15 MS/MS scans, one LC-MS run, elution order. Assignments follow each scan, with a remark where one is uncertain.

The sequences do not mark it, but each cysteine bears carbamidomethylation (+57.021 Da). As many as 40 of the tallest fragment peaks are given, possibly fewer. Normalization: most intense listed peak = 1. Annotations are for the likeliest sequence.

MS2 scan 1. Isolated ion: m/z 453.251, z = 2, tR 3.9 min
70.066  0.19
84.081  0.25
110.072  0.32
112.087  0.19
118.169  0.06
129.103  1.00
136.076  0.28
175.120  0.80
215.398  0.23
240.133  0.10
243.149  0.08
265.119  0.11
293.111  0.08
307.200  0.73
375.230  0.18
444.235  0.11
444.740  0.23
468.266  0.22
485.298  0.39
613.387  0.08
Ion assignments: 175.120 y_1; 307.200 y_5++; 485.298 y_4; 136.076 imm(Y); 84.081 imm(K-NH3); 444.740 parent-NH3++; 468.266 y_4-NH3; 70.066 imm(P); 112.087 imm(R-NH3); 265.119 a_2; 293.111 b_2; 243.149 y_4++; 613.387 y_5
Candidates, best first:
#1 YEKPGRR: 50%
Measured neutral mass: 904.487 Da

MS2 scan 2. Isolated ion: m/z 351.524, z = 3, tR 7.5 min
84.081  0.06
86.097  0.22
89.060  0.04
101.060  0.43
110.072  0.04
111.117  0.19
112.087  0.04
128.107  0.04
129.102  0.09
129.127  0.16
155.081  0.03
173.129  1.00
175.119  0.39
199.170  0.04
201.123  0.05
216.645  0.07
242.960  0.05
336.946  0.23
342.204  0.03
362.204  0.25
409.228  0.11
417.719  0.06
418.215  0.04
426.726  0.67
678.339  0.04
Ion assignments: 173.129 a_2; 426.726 y_7++; 175.119 y_1; 362.204 y_6++; 86.097 imm(L/I); 409.228 y_3; 417.719 y_7-H2O++; 201.123 b_2; 418.215 y_7-NH3++; 112.087 imm(R-NH3); 110.072 imm(H)
Candidates, best first:
#1 SIEASRPHR: 65%
Measured neutral mass: 1051.550 Da

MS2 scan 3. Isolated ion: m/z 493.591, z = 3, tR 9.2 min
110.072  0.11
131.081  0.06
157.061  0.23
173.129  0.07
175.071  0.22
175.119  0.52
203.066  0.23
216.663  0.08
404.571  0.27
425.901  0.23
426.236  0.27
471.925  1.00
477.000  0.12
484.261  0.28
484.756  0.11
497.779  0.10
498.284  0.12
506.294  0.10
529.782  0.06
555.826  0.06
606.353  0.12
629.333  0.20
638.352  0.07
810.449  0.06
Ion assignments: -
Candidates, best first: unidentified
Measured neutral mass: 1477.751 Da

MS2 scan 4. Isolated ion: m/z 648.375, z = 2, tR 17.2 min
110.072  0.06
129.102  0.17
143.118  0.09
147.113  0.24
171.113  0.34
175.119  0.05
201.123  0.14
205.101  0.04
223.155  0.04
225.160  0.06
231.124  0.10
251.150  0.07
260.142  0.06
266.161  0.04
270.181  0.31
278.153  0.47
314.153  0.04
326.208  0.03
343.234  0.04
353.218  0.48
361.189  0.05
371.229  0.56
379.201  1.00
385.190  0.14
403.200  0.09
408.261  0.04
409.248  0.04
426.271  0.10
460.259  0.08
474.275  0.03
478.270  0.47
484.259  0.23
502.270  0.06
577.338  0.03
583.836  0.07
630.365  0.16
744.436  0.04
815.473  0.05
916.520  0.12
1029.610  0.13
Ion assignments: -
Candidates, best first: none found
Measured neutral mass: 1294.735 Da

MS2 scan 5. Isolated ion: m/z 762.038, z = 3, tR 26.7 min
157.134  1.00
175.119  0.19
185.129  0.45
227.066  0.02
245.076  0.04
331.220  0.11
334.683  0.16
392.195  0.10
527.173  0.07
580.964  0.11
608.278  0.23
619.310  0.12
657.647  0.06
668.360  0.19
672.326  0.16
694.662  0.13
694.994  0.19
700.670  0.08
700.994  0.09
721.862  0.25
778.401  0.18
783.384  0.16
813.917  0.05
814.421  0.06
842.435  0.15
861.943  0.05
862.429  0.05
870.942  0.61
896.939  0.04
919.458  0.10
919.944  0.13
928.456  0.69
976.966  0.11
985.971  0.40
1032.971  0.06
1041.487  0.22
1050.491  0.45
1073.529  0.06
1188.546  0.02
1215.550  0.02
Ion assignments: -
Candidates, best first: no peptide assigned
Measured neutral mass: 2283.092 Da

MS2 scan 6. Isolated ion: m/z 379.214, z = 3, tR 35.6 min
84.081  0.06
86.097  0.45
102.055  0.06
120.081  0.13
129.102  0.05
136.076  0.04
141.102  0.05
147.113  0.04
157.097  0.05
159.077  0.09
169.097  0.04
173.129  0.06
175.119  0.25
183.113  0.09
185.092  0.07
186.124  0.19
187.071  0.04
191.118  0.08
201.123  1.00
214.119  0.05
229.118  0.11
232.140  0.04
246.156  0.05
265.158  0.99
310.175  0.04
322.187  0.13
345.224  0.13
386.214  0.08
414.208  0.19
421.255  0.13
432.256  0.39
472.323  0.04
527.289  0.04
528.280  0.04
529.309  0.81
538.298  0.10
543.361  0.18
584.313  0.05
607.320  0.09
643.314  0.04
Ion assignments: -
Candidates, best first: no reliable match
Measured neutral mass: 1134.620 Da

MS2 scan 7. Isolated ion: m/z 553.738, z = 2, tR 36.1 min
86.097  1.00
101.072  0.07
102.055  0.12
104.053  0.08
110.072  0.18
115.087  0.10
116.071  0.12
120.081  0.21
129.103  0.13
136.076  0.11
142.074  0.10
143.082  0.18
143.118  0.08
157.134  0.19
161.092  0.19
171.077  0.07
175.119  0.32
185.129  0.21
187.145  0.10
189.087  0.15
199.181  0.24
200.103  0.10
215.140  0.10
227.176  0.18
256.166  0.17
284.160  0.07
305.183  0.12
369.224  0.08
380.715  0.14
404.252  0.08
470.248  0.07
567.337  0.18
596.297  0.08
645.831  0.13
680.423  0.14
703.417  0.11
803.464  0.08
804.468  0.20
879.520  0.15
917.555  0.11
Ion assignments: -
Candidates, best first: not identified
Measured neutral mass: 1105.461 Da

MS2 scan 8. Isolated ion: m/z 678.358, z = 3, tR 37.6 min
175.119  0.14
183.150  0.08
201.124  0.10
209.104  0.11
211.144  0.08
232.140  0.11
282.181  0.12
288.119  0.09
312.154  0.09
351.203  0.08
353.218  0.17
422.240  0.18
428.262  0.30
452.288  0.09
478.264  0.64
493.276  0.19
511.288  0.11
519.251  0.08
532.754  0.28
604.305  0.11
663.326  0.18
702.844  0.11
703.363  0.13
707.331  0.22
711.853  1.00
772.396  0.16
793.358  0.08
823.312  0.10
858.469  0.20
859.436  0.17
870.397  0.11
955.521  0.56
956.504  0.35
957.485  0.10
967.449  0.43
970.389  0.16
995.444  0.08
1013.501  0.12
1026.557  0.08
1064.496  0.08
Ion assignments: -
Candidates, best first: unassigned
Measured neutral mass: 2032.052 Da
A peptide near this m/z would explain some peaks: YMHNYNFPPYSTGETGR, 3+, precursor 678.63. Ions: 175.119 y_1; 232.140 y_2; 519.251 y_5; 707.331 y_7; 870.397 y_8; 967.449 y_9; 970.389 b_7; 1064.496 y_10

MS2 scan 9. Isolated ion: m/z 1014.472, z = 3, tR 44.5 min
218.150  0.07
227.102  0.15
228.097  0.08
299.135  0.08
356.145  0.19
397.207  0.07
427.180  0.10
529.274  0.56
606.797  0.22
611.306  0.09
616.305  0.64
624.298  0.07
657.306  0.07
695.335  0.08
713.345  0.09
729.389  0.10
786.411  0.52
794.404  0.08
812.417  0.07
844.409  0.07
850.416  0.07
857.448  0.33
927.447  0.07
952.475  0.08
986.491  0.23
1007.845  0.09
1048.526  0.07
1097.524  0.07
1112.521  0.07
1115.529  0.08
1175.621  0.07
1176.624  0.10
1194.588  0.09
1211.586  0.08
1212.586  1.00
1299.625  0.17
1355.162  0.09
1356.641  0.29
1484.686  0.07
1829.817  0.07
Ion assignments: -
Candidates, best first: unidentified
Measured neutral mass: 3040.394 Da

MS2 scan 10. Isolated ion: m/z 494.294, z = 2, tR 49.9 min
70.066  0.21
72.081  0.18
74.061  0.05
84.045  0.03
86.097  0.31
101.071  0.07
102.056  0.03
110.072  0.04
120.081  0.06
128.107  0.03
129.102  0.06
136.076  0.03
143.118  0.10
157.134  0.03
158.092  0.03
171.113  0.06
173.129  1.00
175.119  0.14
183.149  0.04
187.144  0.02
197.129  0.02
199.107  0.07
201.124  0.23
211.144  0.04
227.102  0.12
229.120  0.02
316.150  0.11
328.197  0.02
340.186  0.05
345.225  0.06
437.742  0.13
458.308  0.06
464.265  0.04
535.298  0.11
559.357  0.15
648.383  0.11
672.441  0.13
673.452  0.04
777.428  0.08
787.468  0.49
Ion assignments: -
Candidates, best first: unidentified
Measured neutral mass: 986.573 Da

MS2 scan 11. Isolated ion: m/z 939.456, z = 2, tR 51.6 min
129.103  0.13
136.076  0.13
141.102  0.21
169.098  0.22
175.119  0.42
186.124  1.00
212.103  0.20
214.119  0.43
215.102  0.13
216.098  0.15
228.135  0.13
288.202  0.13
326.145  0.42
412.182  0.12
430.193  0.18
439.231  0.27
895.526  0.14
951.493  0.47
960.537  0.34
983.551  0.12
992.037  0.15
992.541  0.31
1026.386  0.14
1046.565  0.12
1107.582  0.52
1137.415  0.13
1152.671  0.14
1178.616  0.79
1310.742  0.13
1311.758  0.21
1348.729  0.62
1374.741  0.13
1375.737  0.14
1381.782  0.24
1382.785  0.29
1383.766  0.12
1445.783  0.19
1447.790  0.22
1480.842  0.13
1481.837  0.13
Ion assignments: -
Candidates, best first: unknown
Measured neutral mass: 1876.897 Da
A peptide near this m/z would explain some peaks: VDSQVGIAGVGSYQVELR, 2+, precursor 938.99. Ions: 175.119 y_1; 215.102 b_2; 288.202 y_2; 430.193 b_4; 951.493 y_8; 1107.582 y_10; 1178.616 y_11; 1348.729 y_13; 1447.790 y_14

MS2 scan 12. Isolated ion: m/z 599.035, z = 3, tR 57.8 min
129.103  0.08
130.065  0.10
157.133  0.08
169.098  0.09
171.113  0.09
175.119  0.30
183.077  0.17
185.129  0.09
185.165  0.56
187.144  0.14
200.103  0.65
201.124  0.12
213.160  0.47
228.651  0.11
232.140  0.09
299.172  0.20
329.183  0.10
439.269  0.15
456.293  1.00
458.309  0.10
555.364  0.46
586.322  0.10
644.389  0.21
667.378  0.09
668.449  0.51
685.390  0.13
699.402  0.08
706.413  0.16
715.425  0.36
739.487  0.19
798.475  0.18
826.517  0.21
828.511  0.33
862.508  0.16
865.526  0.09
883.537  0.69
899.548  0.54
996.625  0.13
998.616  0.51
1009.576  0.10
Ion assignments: -
Candidates, best first: unassigned
Measured neutral mass: 1794.083 Da

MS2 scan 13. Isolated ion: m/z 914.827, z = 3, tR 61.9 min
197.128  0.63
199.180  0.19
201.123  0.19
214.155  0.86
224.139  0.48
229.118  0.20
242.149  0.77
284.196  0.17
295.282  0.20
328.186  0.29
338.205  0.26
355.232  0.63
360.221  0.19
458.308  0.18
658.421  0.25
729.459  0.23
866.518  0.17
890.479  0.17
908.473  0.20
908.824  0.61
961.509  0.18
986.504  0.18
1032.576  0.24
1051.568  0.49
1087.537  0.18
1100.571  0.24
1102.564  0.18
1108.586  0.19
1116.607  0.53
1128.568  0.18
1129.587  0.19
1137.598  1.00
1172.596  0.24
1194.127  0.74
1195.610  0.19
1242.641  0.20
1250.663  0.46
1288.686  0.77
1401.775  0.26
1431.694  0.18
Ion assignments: -
Candidates, best first: unknown
Measured neutral mass: 2741.459 Da

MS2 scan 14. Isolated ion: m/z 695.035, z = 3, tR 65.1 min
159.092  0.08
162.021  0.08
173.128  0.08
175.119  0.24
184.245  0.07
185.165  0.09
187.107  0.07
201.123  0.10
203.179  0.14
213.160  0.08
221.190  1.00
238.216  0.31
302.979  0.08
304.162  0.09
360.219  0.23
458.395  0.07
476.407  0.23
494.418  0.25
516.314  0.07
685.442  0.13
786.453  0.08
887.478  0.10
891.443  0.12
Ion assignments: -
Candidates, best first: unknown
Measured neutral mass: 2082.083 Da

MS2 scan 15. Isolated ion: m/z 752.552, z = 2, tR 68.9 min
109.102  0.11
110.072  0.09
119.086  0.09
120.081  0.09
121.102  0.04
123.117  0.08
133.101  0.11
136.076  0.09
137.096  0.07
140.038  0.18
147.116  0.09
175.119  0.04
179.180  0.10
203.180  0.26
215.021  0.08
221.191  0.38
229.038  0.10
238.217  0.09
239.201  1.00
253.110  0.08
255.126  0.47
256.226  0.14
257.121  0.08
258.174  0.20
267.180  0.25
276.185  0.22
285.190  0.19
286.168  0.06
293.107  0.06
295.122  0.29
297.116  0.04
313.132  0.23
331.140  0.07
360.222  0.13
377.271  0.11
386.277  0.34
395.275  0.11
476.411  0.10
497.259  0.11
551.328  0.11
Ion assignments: -
Candidates, best first: unassigned
Measured neutral mass: 1503.089 Da

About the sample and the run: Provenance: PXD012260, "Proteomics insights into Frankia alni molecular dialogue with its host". Species of origin: Frankia alni ACN14a. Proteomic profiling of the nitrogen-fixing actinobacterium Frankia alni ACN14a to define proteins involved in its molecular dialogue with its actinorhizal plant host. Conditions of this sample: strain: ACN14a. Digestion of the proteins employed trypsin. Spectra from Q Exactive.